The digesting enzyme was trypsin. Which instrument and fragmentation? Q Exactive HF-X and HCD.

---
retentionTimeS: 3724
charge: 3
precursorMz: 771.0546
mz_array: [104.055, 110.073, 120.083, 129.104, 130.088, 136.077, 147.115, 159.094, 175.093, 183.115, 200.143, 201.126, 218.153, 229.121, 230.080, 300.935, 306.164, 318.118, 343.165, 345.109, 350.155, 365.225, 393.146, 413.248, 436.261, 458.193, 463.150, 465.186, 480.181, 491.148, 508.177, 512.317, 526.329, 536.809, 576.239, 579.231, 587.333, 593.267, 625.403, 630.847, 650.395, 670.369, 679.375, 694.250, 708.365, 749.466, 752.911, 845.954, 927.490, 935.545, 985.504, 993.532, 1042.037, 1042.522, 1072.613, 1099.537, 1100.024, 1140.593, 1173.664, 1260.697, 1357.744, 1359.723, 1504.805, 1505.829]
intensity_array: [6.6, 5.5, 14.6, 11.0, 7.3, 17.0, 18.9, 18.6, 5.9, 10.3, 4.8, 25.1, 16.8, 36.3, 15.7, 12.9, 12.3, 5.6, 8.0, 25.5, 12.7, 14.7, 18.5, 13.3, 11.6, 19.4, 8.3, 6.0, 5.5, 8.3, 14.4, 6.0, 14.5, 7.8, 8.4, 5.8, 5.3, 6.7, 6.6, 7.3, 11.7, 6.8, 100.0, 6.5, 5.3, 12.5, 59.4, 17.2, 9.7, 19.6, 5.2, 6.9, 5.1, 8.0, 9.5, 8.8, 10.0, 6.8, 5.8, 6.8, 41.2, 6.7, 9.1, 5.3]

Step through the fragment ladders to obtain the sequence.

The precursor appears at m/z 771.0546 with charge 3+; its neutral mass is 2310.142 Da.

The y-ion series, read from the C-terminus, with a start of 19.018 (water plus a proton):
y1 147.115: +128.097 = K
y2 218.153: +71.038 = A
y3 365.225: +147.072 = F
y4 436.261: +71.036 = A
y6 650.395: +214.134 = a mass that would fit L/I + T
y7 749.466: +99.071 = V
y8 935.545: +186.079 = W
y9 1072.613: +137.068 = H
y10 1173.664: +101.051 = T
y11 1260.697: +87.033 = S
y12 1357.744: +97.047 = P
y13 1504.805: +147.061 = F
From: last y ion; to: whole peptide (MH+); difference: 806.34 = a gap of unknown composition

The b ladder begins at 1.007 (a proton) and is read from the N-terminus:
b2 229.121: +228.114 = a mass that would fit D + L/I, or E + V
b3 343.165: +114.044 = N
b4 458.193: +115.028 = D

Across the two ladders, b 458.193 to the complement of y 1504.805: 349.16 = a mass that would fit W + Y

These singly charged ions give only part of the sequence: [228.114 Da]ND[349.16 Da]FPSTHWV[214.134 Da]AFAK.

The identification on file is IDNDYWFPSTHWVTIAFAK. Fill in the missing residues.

228.114: ID, 228.111 by calculation
349.16: YW, 349.143 by calculation
214.134: TI, 214.132 by calculation
Peptide mass: 2310.111 Da (calculated).

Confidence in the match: 99%
Ion assignments:
110.073	immonium H
120.083	immonium F
129.104	y1-H2O
130.088	y1-NH3
136.077	immonium Y
147.115	y1
159.094	immonium W
183.115	y3²⁺
200.143	y2-H2O
201.126	a2
218.153	y2
229.121	b2
230.080	internal DN
343.165	b3
345.109	internal DND
350.155	internal YW
365.225	y3
393.146	internal NDY
436.261	y4
458.193	b4
465.186	internal DYW
508.177	internal DNDY
536.809	y9²⁺
579.231	internal NDYW
587.333	y10²⁺
630.847	y11²⁺
650.395	y6
670.369	y12-H2O²⁺
679.375	y12²⁺
749.466	y7
752.911	y13²⁺
845.954	y14²⁺
927.490	y15²⁺
935.545	y8
1072.613	y9
1099.537	y18²⁺
1173.664	y10
1260.697	y11
1357.744	y12
1504.805	y13